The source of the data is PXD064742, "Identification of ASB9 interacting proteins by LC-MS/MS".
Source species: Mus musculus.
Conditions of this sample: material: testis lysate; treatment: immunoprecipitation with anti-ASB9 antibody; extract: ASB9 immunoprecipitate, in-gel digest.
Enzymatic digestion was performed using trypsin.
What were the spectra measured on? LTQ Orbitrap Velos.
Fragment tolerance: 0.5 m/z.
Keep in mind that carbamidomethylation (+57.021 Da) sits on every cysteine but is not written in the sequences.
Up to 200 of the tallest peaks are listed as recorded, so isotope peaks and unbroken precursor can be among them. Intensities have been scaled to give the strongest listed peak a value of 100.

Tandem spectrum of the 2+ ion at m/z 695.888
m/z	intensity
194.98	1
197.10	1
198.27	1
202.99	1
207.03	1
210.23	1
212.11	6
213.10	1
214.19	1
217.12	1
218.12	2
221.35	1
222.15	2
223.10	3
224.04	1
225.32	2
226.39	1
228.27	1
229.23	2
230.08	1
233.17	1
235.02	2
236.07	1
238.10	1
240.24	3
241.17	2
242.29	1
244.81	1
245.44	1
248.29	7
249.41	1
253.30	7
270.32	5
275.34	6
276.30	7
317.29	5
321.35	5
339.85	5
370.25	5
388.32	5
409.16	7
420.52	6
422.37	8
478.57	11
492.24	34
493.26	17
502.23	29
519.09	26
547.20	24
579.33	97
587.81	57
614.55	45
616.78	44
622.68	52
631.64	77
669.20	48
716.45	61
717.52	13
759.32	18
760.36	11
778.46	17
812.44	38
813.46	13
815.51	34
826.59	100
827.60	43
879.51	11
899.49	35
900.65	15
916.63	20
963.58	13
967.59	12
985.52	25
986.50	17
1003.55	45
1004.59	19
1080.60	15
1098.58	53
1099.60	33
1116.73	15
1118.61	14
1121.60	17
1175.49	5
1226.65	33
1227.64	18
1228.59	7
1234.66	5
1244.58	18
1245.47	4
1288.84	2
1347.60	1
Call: ESPNHPDLLLKK, high, 99%
Calculated mass: 1389.7616 Da; Matched intensity: 43%; Backbone bonds with an ion: 8 of 11; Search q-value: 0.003; Measured neutral mass: 1389.761 Da
Labelled peaks: [(275.34, "y2"), (388.32, "y3"), (614.55, "y5"), (826.59, "y7"), (963.58, "y8"), (587.81, "y10(2+)"), (631.64, "y11(2+)"), (1003.55, "b9"), (1116.73, "b10"), (1244.58, "b11"), (370.25, "y3-18"), (547.20, "b5-18"), (759.32, "b7-18"), (985.52, "b9-18"), (1098.58, "b10-18"), (1226.65, "b11-18"), (827.60, "y7 M+1"), (1004.59, "b9 M+1"), (1099.60, "b10-18 M+1"), (1245.47, "b11 M+1")]